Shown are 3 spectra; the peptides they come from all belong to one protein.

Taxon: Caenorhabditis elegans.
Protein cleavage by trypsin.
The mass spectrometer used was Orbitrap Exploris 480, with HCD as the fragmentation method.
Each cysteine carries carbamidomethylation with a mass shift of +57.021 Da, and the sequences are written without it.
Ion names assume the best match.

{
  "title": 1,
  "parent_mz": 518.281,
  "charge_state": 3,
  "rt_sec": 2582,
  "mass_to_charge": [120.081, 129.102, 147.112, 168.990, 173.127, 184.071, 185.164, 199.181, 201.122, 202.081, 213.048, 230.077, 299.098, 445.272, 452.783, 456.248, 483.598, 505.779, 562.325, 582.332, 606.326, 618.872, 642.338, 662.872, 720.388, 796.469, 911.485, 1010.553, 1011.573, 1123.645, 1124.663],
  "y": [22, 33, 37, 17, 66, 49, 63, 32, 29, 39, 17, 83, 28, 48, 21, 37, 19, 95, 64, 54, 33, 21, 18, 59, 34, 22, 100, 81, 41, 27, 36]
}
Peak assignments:
- 129.10: y1-18
- 147.11: y1
- 173.13: int(SI-28)
- 201.12: int(SI)
- 202.08: a2
- 213.05: b2-17
- 230.08: b2
- 299.10: b3-18
- 445.27: y4
- 456.25: y8(2+)
- 505.78: y9(2+)
- 562.33: y10(2+)
- 582.33: y5
- 618.87: y11(2+)
- 642.34: b6
- 796.47: y7
- 911.49: y8
- 1010.55: y9
- 1123.65: y10
Interpretation: NDSIIVDTLHGQLK
Match probability: 0.99

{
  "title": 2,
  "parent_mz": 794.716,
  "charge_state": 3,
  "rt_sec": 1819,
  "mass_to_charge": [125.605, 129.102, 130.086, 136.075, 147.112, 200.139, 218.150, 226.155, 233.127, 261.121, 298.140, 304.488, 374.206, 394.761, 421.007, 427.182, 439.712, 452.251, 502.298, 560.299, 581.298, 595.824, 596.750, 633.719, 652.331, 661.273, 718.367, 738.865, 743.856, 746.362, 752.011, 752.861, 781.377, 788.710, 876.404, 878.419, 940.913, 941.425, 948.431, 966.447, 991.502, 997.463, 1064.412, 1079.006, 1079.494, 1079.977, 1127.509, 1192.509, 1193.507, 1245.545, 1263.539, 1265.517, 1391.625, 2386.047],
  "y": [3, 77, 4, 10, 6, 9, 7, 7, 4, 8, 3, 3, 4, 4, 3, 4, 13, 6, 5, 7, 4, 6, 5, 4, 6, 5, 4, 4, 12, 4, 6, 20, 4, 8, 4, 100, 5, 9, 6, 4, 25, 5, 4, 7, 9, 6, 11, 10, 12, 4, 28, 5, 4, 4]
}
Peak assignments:
- 129.10: y1-18
- 130.09: y1-17
- 136.08: Y immonium
- 147.11: y1
- 200.14: y2-18
- 218.15: y2
- 226.16: b2
- 233.13: int(PY-28)
- 261.12: int(PY)
- 298.14: int(PEA)
- 374.21: int(PYI)
- 427.18: int(PEAE)
- 439.71: y8(2+)
- 452.25: y4
- 502.30: b4
- 560.30: y10(2+)
- 581.30: y5
- 595.82: y11(2+)
- 596.75: b10(2+)
- 652.33: y6
- 743.86: b13-18(2+)
- 746.36: b6
- 752.86: b13(2+)
- 781.38: y7
- 788.71: parent-18(3+)
- 876.40: y16(2+)
- 878.42: y8
- 940.91: y17(2+)
- 948.43: b8
- 991.50: y9
- 997.46: y18(2+)
- 1079.01: y19(2+)
- 1127.51: y20(2+)
- 1192.51: b10
- 1193.51: b10+i
- 1245.55: b11-18
- 1263.54: b11
- 1391.63: b12
Interpretation: KPYIEDSDEDAKLPEAEYAAK
Match probability: 0.99

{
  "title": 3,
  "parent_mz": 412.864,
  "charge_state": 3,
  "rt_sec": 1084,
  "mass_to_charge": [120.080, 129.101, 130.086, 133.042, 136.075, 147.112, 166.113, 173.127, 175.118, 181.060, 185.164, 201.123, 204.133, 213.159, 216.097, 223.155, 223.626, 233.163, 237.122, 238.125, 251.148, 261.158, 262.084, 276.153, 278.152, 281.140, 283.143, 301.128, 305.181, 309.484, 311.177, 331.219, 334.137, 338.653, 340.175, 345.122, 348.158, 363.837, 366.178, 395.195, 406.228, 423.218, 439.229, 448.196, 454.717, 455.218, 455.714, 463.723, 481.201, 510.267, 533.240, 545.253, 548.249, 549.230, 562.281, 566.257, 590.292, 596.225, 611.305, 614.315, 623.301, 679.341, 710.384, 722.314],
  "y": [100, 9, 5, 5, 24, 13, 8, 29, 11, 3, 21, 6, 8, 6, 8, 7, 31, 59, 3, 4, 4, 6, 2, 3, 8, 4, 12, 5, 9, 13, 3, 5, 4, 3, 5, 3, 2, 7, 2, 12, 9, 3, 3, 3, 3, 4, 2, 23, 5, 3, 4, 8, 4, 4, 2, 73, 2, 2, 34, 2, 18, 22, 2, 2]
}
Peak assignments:
- 120.08: F immonium
- 136.08: Y immonium
- 166.11: y2(2+)
- 175.12: y1
- 223.63: y3(2+)
- 281.14: b4(2+)
- 283.14: a2
- 309.48: y7(3+)
- 331.22: y2
- 338.65: b5(2+)
- 363.84: y8(3+)
- 366.18: int(HID)
- 395.20: y6(2+)
- 448.20: b3
- 454.72: y7-18(2+)
- 463.72: y7(2+)
- 481.20: int(HIDD)
- 545.25: y8(2+)
Interpretation: FYHIDDDRR
Match probability: 0.99

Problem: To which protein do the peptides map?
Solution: Ubiquitin carboxyl-terminal hydrolase (usp-4, V6CJY2).

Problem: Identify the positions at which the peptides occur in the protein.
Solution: FYHIDDDRR (116-124), KPYIEDSDEDAKLPEAEYAAK (468-488), NDSIIVDTLHGQLK (497-510).

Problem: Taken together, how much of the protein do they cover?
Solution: 4% coverage, from 44 of 980 residues.